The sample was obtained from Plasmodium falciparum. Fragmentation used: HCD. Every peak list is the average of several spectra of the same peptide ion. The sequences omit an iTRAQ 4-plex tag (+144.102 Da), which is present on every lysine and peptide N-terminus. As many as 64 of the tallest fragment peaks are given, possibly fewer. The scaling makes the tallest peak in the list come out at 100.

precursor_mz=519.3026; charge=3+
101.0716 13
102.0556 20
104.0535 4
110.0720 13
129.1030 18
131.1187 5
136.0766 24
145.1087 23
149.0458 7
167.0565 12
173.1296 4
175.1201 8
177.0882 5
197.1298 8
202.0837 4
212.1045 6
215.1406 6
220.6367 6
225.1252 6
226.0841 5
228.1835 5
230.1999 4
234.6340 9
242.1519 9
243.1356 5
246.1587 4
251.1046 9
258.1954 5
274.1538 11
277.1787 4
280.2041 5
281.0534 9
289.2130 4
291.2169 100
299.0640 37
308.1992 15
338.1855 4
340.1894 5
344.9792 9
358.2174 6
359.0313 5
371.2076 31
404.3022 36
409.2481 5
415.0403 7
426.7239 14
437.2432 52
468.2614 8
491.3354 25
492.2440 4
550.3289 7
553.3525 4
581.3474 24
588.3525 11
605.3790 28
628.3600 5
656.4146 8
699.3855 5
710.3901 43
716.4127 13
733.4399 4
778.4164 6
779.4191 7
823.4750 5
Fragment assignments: 291.22 -> y(1) +K, 404.30 -> y(2) +L, 491.34 -> y(3) +S, 605.38 -> y(4) +N, 733.44 -> y(5) +Q, 274.15 -> b(1) +E, 371.21 -> b(2) +P, 468.26 -> b(3) +P, 581.35 -> b(4) +I, 710.39 -> b(5) +E, 823.48 -> b(6) +L, 588.35 -> y(4)-NH3, 716.41 -> y(5)-NH3, 358.22 -> y(5)-H2O++, 246.16 -> a(1), 553.35 -> a(4), 202.08 -> int. NS, 215.14 -> int. IE-CO, 225.13 -> int. IE-H2O, 242.15 -> int. LQ, 243.14 -> int. IE, 308.20 -> int. PPI, 340.19 -> int. PIE, 437.24 -> int. PPIE, 550.33 -> int. PPIEL, 101.07 -> imm. Q, 102.06 -> imm. E, 145.11 -> intact tag
Putative IDs:
1. EPPIELQNSLK 0.99
Theoretical neutral mass: 1554.8861 Da
Intensity explained: 64%
Cleavages seen: 10 of 10